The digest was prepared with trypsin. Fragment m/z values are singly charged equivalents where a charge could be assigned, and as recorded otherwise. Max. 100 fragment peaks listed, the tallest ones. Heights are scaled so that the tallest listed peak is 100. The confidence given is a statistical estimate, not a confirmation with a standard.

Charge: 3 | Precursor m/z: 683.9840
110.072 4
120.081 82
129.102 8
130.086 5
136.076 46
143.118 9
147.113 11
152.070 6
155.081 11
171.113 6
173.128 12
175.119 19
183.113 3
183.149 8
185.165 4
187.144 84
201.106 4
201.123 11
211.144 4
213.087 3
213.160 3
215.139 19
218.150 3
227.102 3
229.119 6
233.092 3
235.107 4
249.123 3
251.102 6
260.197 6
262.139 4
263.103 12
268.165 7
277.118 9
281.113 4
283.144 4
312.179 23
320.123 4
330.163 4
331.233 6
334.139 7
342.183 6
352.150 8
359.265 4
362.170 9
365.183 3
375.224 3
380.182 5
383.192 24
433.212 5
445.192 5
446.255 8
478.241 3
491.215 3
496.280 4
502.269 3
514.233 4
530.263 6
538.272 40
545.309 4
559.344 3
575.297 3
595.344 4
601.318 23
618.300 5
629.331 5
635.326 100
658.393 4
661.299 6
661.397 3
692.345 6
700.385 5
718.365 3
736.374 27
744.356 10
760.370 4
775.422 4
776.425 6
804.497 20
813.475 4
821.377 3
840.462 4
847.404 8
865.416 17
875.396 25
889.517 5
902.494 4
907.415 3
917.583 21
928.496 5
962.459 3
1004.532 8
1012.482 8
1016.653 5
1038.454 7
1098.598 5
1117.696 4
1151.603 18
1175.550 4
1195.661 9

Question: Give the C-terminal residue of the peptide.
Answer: Arginine, i.e. R.

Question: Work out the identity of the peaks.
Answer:
110.072 → Imm-H
120.081 → Imm-F
136.076 → Imm-Y
143.118 → internal-LG-CO
171.113 → internal-LG
175.119 → y1
183.149 → internal-PL-CO
201.106 → a2
211.144 → internal-PL
227.102 → internal-PE
235.107 → internal-DF-CO
249.123 → internal-FE-CO
263.103 → internal-DF
268.165 → internal-PLG
277.118 → internal-FE
312.179 → y2
320.123 → internal-GDF
342.183 → b3
362.170 → internal-DFV
383.192 → internal-PLGD
433.212 → y7^2
514.233 → b5
530.263 → internal-PLGDF
538.272 → y4
618.300 → y5-NH3
629.331 → internal-PLGDFV
635.326 → y5
661.299 → b6
718.365 → y6-H2O
736.374 → y6
760.370 → b7
847.404 → y7-H2O
865.416 → y7
875.396 → b8
1012.482 → y8
1038.454 → b9
1175.550 → y9

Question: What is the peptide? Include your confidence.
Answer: MPLGDFVDYFETPPEHR 99%

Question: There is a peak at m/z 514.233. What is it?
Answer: m/z 514.233 is b5: the first 5 residues (MPLGD), charge 1+.

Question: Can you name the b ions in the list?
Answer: b3, b5, b6, b7, b8 and b9.

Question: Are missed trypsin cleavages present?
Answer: No site was missed.